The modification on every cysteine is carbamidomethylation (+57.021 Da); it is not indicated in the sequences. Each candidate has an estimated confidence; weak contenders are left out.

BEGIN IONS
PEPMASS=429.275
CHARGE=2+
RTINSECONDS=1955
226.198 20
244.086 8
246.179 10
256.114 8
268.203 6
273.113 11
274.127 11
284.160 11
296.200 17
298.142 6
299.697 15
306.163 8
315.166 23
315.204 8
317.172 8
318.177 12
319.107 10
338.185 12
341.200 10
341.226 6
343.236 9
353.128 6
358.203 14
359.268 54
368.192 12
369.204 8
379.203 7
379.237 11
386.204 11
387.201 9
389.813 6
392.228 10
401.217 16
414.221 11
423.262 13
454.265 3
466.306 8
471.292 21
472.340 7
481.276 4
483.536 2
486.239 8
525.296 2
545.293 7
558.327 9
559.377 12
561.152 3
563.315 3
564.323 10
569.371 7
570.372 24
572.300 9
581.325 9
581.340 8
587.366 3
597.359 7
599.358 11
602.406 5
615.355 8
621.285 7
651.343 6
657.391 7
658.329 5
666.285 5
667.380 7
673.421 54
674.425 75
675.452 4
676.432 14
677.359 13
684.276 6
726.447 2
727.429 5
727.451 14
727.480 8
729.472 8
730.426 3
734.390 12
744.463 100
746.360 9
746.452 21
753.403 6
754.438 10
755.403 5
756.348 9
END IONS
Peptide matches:
* LANSILVK [firm]
PTMs: none | Theoretical neutral mass: 856.5382 Da | Bond coverage: 6 of 7 | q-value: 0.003 | Protein match: Enolase (eno, B8GW68) | Position in protein: 330-337 | Organism: Caulobacter vibrioides | Precursor neutral mass: 856.535 Da | Termini: one end was not made by the enzyme
Peaks accounted for: {"y(2)": 246.179, "y(3)": 359.268, "y(4)": 472.340, "y(5)": 559.377, "y(6)": 673.421, "y(7)": 744.463, "b(4)": 386.204, "y(7)-H2O": 726.447, "y(7)-NH3": 727.429, "b(4)-H2O": 368.192, "b(5)-H2O": 481.276, "internal NSI": 315.166}

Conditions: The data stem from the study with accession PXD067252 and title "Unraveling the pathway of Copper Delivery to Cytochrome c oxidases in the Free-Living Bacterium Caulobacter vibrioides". The sample comes from Caulobacter vibrioides NA1000. Washed cell pellets lysed by pressure disruption with 0.01% SDS; FASP with DTT/iodoacetamide and overnight trypsin digestion; nanoElute C18 25 cm nano-LC coupled to timsTOF Pro, DDA-PASEF, Mascot search. Conditions of this sample: strain: NA1000; material: whole cells. The protease here was trypsin. Acquired on timsTOF Pro.